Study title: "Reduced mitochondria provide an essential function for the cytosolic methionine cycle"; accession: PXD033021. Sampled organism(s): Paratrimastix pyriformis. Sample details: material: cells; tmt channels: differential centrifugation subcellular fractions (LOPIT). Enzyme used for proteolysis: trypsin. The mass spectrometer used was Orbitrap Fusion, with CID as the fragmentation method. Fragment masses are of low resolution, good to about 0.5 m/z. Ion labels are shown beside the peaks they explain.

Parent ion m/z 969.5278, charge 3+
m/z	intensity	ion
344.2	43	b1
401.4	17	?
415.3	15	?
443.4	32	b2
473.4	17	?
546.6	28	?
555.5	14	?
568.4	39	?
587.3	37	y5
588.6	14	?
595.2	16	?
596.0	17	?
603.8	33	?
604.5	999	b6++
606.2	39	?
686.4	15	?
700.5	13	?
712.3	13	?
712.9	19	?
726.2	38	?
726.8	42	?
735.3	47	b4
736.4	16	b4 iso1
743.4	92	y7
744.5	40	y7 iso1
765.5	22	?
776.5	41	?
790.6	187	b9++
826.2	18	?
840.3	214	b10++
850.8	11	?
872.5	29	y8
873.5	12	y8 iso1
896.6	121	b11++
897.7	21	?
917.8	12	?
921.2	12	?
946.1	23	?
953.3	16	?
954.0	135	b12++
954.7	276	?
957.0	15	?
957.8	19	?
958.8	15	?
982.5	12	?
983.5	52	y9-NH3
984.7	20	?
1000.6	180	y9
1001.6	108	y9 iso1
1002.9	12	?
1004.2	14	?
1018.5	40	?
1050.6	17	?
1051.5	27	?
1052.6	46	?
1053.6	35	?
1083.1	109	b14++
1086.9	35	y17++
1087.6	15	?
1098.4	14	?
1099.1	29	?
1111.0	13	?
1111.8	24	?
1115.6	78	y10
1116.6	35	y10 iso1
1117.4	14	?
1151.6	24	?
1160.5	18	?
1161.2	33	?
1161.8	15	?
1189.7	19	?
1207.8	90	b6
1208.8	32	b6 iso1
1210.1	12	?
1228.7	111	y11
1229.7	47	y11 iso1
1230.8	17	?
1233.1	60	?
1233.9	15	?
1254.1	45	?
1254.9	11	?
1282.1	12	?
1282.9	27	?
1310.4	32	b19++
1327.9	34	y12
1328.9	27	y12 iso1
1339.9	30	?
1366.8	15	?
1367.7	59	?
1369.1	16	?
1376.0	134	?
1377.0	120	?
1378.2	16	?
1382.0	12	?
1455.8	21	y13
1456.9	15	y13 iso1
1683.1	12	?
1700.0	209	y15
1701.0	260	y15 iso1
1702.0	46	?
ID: [TMT6plex]-NVYEK[TMT6plex]DPFQVLDQEGVGQ[Deamidated]LIR - fairly high, 95%
Modified residues: a TMT 6/10/11-plex tag on the N-terminus, a TMT 6/10/11-plex tag on K5 and deamidation on Q18 | Elemental formula: C125[13C]8H210N30[15N]2O40 | Precursor mass error: +0.8 ppm | Backbone bonds with an ion: 13 of 20 | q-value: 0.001 | Protein match: Pyruvate, phosphate dikinase (PPDK, A0SNX6) | Position in protein: 789-809 | Species: Paratrimastix pyriformis | Precursor neutral mass: 2905.562 Da | Residues whose order the peaks leave open: Y3-E4, K5-D6, P7-F8, G15-V16, G17-L19, I20-R21